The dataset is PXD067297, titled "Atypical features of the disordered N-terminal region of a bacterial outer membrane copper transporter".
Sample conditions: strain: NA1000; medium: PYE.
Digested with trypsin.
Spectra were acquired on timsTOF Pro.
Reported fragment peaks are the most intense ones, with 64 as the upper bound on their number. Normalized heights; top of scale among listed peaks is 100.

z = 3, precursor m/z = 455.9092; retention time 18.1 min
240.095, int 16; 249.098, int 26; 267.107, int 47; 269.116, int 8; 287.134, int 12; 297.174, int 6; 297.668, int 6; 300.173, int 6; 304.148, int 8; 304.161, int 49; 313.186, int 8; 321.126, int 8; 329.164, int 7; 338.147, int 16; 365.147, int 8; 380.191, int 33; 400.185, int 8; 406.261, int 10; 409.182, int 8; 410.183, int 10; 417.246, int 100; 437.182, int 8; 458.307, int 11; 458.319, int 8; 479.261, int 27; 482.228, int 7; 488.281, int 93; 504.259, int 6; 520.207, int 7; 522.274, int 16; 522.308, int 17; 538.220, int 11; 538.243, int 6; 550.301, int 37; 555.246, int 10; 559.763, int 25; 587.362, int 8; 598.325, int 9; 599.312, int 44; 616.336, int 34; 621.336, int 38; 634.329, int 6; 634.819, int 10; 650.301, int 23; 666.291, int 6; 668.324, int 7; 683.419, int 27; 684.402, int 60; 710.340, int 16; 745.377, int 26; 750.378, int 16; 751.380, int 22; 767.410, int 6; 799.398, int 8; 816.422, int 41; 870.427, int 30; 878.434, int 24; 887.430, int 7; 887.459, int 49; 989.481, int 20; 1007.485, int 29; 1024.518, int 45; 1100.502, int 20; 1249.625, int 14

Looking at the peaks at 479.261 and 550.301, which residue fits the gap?
The gap comes to 71.040. The residue that fits is alanine (A), residue mass 71.037.

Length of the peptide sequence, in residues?
Length: 12 residues.

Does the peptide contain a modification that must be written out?
Nope.

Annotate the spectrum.
304.16: y2+ +ER | 417.25: y3+ +I | 488.28: y4+ +A | 616.34: y5+ +Q | 745.38: y6+ +E | 816.42: y7+ +A | 887.46: y8+ +A | 1024.52: y9+ +H | 479.26: b4+ | 550.30: b5+ +A | 621.34: b6+ +A | 750.38: b7+ +E | 878.43: b8+ +Q | 287.13: y2-NH3+ | 598.33: y5-H2O+ | 599.31: y5-NH3+ | 799.40: y7-NH3+ | 870.43: y8-NH3+ | 1007.49: y9-NH3+ | 1249.63: y11-NH3+ | 249.10: int(EH-H2O) | 267.11: int(EH) | 313.19: int(QAI) | 338.15: int(EHA) | 380.19: int(IEH) | 400.19: int(AAEQ) | 409.18: int(EHAA)

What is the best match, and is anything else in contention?
VIEHAAEQAIER
P(correct): 0.99